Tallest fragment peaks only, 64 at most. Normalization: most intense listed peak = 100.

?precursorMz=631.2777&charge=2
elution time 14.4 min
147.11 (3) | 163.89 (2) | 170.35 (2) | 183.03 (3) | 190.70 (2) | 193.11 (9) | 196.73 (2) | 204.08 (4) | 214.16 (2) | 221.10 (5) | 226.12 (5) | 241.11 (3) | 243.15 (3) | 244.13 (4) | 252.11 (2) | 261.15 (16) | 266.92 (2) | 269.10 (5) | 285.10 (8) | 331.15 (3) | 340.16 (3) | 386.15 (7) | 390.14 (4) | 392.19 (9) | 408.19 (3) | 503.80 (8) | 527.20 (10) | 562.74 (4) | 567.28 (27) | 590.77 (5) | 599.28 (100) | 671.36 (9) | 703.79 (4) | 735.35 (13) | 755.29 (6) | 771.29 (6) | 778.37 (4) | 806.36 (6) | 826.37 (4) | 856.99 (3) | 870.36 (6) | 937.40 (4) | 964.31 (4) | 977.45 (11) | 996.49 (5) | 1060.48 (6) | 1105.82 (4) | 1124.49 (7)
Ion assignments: 147.11 is y1; 221.10 is b2-64; 243.15 is y2-18; 244.13 is y2-17; 261.15 is y2; 285.10 is b2; 386.15 is b6^2+; 390.14 is internal-M[Oxidation]QN; 392.19 is y3; 527.20 is b4; 562.74 is y9^2+; 599.28 is prec-64^2+; 735.35 is y6; 771.29 is b6; 806.36 is b7-64; 870.36 is b7; 937.40 is b8-64; 977.45 is y8; 1060.48 is y9-64; 1124.49 is y9
Call: HM[Oxidation]QNPM[Oxidation]VMNK, probability 98%
Theoretical neutral mass: 1260.5413 Da
Precursor error: -0.4 ppm
Intensity explained: 63%
Backbone bonds with an ion: 7 of 9
Observed mass: 1260.541 Da

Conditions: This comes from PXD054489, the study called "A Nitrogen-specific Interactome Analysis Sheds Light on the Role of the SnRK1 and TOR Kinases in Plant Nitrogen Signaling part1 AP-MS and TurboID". Organism(s): Arabidopsis thaliana. The sample: strain: PSB-D cell culture; material: cell suspension culture cells. The enzyme used for digestion was trypsin. Measured on Q Exactive.